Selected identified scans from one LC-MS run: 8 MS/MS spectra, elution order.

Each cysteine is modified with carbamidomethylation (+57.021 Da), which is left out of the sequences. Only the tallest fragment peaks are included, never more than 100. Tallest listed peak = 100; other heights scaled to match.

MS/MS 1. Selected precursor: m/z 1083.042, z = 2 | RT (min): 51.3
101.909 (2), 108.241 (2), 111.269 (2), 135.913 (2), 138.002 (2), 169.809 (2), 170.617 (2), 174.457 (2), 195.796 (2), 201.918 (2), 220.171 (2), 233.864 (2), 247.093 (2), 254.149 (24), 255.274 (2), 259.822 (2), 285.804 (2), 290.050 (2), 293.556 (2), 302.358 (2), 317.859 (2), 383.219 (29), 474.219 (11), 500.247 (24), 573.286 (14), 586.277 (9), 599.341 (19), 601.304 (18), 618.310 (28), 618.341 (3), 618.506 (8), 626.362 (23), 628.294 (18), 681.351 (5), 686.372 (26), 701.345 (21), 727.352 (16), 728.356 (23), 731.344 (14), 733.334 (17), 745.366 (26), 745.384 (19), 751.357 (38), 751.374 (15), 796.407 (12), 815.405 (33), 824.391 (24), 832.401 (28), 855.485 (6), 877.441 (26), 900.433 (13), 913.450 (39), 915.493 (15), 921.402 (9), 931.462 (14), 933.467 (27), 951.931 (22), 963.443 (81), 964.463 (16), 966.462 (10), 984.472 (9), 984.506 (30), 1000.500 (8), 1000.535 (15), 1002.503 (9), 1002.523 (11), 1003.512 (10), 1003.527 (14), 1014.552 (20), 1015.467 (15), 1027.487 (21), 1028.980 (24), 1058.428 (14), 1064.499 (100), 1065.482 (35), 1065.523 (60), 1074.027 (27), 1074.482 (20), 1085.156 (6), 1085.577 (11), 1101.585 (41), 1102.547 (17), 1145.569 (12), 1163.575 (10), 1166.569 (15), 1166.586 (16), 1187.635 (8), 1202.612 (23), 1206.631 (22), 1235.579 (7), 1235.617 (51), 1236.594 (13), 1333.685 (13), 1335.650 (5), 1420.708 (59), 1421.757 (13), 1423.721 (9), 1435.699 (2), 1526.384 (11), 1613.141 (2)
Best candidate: ATVGSTEVSVAVTPDGYADAVR
Certainty: very likely
What each peak is:
- 751.374: y7
- 963.443: y9
- 1064.499: y10
- 1163.575: y11
- 1333.685: y13
- 1420.708: y14
- 745.366: b8
- 832.401: b9
- 931.462: b10
- 1002.503: b11
- 1101.585: b12
- 1202.612: b13
- 1145.569: y11-18
- 573.286: y11-18^2
- 254.149: b3-18
- 628.294: b7-18
- 727.352: b8-18
- 913.450: b10-18
- 984.506: b11-18
- 1074.027: precursor-18^2
- 1003.512: b11 isotope

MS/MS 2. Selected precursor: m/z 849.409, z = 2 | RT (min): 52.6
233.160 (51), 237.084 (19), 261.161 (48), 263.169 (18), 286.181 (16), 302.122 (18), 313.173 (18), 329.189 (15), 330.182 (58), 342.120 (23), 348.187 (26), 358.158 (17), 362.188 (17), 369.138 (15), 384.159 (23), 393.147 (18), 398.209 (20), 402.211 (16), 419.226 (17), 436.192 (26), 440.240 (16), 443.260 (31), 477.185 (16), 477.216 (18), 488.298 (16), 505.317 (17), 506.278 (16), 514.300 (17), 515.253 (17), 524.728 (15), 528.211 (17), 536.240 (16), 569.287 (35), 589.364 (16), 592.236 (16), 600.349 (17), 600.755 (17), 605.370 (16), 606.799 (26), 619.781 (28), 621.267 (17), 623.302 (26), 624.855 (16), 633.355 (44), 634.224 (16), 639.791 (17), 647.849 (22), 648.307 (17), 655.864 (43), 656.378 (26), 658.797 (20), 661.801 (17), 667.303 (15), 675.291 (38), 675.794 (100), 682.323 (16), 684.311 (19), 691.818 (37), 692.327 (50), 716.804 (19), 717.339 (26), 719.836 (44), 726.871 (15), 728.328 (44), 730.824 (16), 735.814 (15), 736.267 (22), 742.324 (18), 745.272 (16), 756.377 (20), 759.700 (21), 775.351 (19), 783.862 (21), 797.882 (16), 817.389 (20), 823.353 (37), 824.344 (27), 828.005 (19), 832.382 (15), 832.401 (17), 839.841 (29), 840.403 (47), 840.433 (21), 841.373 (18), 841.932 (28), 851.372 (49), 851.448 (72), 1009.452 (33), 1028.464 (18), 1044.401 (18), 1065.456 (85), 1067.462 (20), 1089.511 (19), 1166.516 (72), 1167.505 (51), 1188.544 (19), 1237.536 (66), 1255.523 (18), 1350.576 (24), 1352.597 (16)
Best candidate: LFSLATGGQNEEEFR
Certainty: very likely
What each peak is:
- 823.353: y6
- 1065.456: y9
- 1166.516: y10
- 1237.536: y11
- 261.161: b2
- 348.187: b3
- 633.355: b6
- 524.728: y9-17^2
- 667.303: y12-17^2
- 783.862: y14-18^2
- 330.182: b3-18
- 443.260: b4-18
- 514.300: b5-18
- 233.160: a2
- 840.403: precursor-18^2
- 419.226: internal-FSLA

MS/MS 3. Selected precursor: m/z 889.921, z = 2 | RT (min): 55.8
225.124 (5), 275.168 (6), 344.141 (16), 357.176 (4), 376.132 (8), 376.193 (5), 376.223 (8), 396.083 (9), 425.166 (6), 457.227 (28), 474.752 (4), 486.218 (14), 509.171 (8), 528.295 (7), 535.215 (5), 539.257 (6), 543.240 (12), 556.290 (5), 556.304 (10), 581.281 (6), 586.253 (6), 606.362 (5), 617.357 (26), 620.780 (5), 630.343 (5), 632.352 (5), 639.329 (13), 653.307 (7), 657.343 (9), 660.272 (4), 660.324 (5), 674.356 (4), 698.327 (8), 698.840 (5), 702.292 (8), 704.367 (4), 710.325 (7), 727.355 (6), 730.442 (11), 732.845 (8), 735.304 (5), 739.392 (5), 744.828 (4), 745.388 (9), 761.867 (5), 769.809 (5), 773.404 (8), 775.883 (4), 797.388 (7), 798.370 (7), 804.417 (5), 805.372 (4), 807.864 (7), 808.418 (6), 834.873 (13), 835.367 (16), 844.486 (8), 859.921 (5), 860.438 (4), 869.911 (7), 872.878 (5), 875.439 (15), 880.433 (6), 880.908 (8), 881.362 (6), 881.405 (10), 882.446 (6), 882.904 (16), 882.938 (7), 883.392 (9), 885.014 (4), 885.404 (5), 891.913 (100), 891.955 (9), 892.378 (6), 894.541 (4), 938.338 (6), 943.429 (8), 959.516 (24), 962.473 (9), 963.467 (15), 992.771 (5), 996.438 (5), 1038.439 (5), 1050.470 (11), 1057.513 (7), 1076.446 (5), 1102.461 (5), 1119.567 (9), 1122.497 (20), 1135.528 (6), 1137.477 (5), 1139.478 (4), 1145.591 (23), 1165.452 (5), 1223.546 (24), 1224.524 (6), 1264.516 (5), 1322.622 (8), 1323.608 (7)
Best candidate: EDVIVTCSGDATWGLR
Certainty: near certain
What each peak is:
- 632.352: y5
- 875.439: y8
- 962.473: y9
- 1122.497: y10
- 1223.546: y11
- 1322.622: y12
- 344.141: b3
- 457.227: b4
- 556.304: b5
- 657.343: b6
- 1076.446: b10
- 653.307: y12-17^2
- 639.329: b6-18
- 943.429: b9-18
- 880.908: precursor-18^2
- 881.405: precursor-17^2

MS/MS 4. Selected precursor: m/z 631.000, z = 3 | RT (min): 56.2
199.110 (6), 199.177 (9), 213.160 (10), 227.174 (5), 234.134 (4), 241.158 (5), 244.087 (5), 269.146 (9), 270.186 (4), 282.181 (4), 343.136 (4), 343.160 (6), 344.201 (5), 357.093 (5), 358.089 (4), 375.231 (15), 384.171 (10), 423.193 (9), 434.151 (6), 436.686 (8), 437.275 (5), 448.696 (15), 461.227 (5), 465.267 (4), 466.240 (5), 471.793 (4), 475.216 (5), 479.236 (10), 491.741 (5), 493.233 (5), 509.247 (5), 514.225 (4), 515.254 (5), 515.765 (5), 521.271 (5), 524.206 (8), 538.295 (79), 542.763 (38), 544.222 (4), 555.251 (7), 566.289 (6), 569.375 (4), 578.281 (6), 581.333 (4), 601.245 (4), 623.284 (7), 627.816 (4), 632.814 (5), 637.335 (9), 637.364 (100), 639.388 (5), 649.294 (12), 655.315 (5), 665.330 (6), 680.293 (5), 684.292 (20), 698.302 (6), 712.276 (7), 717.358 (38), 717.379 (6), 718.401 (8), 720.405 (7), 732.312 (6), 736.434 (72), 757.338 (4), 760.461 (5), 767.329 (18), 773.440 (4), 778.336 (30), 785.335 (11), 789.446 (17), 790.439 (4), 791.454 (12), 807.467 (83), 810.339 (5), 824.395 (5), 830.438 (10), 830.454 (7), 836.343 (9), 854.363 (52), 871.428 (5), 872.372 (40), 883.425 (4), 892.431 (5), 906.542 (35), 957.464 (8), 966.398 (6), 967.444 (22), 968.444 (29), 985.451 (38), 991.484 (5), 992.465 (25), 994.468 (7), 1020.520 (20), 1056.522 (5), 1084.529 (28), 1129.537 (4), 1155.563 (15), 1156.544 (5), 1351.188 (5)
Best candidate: SGVSHSETSLVAVVYLSR
Certainty: near certain
What each peak is:
- 375.231: y3
- 538.295: y4
- 637.364: y5
- 736.434: y6
- 807.467: y7
- 906.542: y8
- 555.251: b6
- 684.292: b7
- 785.335: b8
- 872.372: b9
- 436.686: b9^2
- 985.451: b10
- 493.233: b10^2
- 1084.529: b11
- 542.763: b11^2
- 1155.563: b12
- 578.281: b12^2
- 627.816: b13^2
- 521.271: y4-17
- 790.439: y7-17
- 767.329: b8-18
- 384.171: b8-18^2
- 854.363: b9-18
- 967.444: b10-18
- 957.464: a10
- 1056.522: a11
- 213.160: internal-LV

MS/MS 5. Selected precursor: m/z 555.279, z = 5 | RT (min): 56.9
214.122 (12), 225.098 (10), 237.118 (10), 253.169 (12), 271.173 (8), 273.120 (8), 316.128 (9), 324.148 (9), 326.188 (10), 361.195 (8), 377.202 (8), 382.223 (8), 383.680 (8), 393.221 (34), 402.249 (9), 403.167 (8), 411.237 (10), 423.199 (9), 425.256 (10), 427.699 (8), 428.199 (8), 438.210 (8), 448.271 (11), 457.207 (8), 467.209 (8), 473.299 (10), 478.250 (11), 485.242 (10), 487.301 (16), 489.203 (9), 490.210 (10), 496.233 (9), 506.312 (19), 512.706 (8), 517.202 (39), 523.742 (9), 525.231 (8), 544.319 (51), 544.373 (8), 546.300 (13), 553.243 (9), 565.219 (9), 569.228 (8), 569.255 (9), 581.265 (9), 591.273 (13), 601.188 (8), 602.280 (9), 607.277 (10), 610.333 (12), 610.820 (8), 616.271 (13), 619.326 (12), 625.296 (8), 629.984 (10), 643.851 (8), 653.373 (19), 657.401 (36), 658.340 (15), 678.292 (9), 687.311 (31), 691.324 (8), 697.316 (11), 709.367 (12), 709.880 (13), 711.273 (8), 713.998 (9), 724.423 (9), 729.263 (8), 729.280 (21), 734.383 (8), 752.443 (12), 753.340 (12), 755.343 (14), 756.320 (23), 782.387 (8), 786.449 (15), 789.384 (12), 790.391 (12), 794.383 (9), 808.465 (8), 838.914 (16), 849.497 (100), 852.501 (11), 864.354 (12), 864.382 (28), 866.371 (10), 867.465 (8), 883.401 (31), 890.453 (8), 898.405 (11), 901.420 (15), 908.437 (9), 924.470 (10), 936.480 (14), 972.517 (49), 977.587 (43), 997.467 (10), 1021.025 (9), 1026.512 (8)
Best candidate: VVTYDHIGPNVCMGDHKPVFLAFR
Certainty: very likely
What each peak is:
- 393.221: y3
- 506.312: y4
- 653.373: y5
- 752.443: y6
- 849.497: y7
- 425.256: y7^2
- 977.587: y8
- 643.851: y11^2
- 709.367: y12^2
- 789.384: y13^2
- 838.914: y14^2
- 629.984: y16^3
- 898.405: b16^2
- 1021.025: y18-17^2
- 423.199: internal-DHIG
- 438.210: internal-GDHK
- 517.202: internal-TYDH

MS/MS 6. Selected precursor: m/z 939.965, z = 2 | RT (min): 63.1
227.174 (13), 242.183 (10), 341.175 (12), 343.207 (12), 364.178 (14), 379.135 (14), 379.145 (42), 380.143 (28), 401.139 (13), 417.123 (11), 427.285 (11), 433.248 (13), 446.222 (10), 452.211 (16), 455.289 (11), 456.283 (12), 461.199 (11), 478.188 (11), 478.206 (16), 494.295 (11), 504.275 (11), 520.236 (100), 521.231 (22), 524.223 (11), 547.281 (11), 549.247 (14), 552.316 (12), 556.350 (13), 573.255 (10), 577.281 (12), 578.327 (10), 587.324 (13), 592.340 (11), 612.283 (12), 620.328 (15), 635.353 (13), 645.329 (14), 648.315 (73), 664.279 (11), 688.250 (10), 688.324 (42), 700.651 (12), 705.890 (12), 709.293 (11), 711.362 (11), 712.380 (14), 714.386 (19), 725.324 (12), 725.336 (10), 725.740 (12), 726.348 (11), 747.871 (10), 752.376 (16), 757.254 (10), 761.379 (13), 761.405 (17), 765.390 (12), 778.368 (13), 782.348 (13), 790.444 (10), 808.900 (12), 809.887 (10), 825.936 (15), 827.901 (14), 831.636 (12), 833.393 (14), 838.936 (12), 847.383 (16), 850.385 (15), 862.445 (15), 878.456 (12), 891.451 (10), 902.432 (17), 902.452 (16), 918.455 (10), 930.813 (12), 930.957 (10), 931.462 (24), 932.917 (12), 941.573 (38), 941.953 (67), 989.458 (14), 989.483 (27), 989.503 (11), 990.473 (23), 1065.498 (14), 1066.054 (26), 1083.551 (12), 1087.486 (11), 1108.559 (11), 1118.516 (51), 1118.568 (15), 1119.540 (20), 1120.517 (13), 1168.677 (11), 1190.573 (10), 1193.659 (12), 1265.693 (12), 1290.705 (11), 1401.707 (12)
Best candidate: ACFVGLIESPEGTEELK
Certainty: very likely
What each peak is:
- 902.452: y8
- 989.483: y9
- 1118.516: y10
- 1401.707: y13
- 379.145: b3
- 478.206: b4
- 648.315: b6
- 761.405: b7
- 930.957: precursor-18^2
- 931.462: precursor-17^2

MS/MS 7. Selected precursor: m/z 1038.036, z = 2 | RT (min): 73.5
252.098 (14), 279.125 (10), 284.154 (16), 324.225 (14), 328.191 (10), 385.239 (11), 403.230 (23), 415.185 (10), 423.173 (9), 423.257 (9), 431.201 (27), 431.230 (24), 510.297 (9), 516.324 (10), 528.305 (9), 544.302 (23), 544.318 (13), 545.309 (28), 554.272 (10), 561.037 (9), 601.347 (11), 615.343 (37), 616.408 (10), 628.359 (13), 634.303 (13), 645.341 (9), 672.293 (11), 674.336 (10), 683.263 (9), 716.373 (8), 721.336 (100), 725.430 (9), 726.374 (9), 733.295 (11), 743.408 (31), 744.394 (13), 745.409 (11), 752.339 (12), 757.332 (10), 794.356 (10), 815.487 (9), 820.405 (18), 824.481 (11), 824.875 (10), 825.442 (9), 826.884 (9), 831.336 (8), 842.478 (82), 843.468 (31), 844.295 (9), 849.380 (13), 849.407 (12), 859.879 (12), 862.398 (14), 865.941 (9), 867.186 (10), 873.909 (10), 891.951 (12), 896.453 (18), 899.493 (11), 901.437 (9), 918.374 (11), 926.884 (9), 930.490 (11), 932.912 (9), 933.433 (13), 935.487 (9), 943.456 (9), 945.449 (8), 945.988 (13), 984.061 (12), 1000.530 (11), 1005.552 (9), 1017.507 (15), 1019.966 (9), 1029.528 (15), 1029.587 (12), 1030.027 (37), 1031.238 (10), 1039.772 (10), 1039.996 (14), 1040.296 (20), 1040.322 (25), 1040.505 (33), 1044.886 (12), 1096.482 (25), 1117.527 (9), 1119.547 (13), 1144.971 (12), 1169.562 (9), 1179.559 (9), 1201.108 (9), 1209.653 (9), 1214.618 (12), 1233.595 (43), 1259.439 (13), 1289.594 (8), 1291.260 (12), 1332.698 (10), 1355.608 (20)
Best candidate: SPVFIAQVGQDLVSQTEEK
Certainty: near certain
What each peak is:
- 634.303: y5
- 721.336: y6
- 820.405: y7
- 1233.595: y11
- 896.453: y16^2
- 945.988: y17^2
- 431.230: b4
- 544.318: b5
- 615.343: b6
- 743.408: b7
- 842.478: b8
- 899.493: b9
- 726.374: b7-17
- 824.481: b8-18
- 825.442: b8-17
- 1029.528: precursor-17^2
- 1030.027: precursor-17^2 isotope

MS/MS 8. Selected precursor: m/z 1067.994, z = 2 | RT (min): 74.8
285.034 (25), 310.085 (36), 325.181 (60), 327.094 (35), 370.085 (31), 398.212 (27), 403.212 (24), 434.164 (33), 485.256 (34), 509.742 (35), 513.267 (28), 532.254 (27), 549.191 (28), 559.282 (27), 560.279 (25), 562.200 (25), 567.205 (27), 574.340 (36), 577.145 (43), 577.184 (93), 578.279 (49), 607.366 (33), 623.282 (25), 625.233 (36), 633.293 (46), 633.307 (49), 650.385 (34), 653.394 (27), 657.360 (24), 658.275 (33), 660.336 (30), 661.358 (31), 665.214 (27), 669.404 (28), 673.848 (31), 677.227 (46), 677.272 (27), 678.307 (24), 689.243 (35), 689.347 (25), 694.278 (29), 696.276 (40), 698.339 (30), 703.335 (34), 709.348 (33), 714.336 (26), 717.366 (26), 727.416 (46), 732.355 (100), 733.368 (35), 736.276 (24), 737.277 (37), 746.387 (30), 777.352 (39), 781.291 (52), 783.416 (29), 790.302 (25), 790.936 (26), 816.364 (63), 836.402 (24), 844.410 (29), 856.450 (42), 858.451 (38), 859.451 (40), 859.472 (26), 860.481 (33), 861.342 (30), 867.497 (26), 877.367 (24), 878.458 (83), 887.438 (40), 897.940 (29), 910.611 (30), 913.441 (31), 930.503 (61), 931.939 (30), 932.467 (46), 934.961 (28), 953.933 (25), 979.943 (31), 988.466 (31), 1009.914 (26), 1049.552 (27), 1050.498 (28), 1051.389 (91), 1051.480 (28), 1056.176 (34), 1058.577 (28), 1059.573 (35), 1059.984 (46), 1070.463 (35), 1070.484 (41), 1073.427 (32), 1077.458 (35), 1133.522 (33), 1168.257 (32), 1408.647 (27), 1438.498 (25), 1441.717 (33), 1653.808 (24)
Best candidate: DNDSYVSFYNALLHEGYK
Certainty: very likely
What each peak is:
- 633.293: y5
- 746.387: y6
- 859.472: y7
- 930.503: y8
- 1441.717: y12
- 694.278: b6
- 781.291: b7
- 887.438: y15-17^2
- 327.094: b3-18
- 577.184: b5-18
- 1073.427: b9-18

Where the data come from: Species sampled: Homo sapiens. The sample: material: esophagogastric junction tissue. The digestion used trypsin. Instrument of acquisition: autoflex.